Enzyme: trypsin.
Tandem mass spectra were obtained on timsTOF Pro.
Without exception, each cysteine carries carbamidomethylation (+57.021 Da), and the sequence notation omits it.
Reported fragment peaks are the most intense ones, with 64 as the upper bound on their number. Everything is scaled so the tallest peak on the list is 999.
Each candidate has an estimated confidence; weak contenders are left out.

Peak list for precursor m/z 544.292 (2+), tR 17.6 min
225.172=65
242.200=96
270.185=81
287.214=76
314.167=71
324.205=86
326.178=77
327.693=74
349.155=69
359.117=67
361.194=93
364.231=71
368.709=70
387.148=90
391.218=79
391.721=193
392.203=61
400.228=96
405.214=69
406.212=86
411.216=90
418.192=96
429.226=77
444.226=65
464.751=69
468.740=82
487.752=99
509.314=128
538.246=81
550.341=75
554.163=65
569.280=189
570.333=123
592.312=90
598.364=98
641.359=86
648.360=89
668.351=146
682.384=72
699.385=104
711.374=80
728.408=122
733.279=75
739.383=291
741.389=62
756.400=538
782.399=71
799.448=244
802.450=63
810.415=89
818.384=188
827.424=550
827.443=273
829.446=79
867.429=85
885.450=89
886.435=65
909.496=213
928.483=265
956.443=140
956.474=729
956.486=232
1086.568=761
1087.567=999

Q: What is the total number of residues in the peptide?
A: It contains 10 residues.

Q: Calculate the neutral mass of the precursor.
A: 1086.569 Da, which is the difference m/z − 1.00728 multiplied by 2.

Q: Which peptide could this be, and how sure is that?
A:
  RIKGDGEAEL - confident

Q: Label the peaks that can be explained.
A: 818.384: y(8) | 570.333: b(5) | 756.400: b(7) | 827.443: b(8) | 956.474: b(9) | 314.167: y(3)-H2O | 810.415: b(8)-NH3 | 405.214: b(8)-H2O 2+ | 242.200: a(2) | 928.483: a(9) | 1087.567: p | 359.117: int. GDGE | 387.148: int. GEAE

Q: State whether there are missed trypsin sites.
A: Cleavage was missed after R1 and K3, for a total of 2.

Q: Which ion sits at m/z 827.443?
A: The peak at m/z 827.443 is b(8): the first 8 residues (RIKGDGEA), charge 1+.

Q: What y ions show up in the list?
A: y8.